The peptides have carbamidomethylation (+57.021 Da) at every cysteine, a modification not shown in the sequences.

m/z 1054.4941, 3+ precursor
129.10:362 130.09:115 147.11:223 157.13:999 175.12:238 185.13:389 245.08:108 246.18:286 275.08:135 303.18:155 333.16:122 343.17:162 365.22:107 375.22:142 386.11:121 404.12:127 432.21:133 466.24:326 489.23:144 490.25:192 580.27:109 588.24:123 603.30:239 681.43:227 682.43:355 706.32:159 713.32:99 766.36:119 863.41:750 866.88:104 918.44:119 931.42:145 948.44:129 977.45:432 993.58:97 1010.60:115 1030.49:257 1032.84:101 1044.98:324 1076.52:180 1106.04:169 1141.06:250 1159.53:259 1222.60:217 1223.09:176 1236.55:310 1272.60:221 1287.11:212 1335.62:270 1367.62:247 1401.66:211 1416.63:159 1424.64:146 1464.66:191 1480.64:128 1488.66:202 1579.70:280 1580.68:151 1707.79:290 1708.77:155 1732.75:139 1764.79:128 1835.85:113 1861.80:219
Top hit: AIENCEYAFNLKKDEVCVNPYHYQR at M+1 (90%)
Molecular formula: C139H206N38O43S2
Calculated mass: 3159.4542 Da
Explained intensity: 53%
Protein: Mothers against decapentaplegic homolog 2 (SMAD2, Q15796)
Fragment assignments: 175.12 = y1 +R, 303.18 = y2 +Q, 466.24 = y3 +Y, 603.30 = y4 +H, 766.36 = y5 +Y, 863.41 = y6 +P, 432.21 = y6++, 977.45 = y7 +N, 489.23 = y7++, 1076.52 = y8 +V, 1236.55 = y9 +C, 1335.62 = y10 +V, 1464.66 = y11 +E, 1579.70 = y12 +D, 1707.79 = y13 +K, 918.44 = y14++ +K, 1141.06 = y18++, 1222.60 = y19++ +Y, 1287.11 = y20++ +E, 1488.66 = y23++ +ENC, 185.13 = b2 +AI, 588.24 = b5 +ENC, 157.13 = a2, 245.08 = internal DE, 275.08 = internal NC, 333.16 = internal AFN, 386.11 = internal ENC-H2O, 404.12 = internal ENC

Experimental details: Material from Homo sapiens was analysed. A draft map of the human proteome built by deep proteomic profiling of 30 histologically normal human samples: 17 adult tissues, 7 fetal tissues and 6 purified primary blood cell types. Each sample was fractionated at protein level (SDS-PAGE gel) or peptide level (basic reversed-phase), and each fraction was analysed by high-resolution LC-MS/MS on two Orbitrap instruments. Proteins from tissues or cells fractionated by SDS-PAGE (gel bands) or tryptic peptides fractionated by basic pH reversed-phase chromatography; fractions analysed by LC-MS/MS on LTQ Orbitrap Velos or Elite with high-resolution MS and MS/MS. Sample details: clinical group: histologically normal; time: fetal; material: testis; extract: basic reversed-phase peptide fractionation; method: basic reversed-phase fractionation, LTQ Orbitrap Elite; fraction: 04. Proteolytic enzyme: trypsin. The spectra were recorded with HCD fragmentation.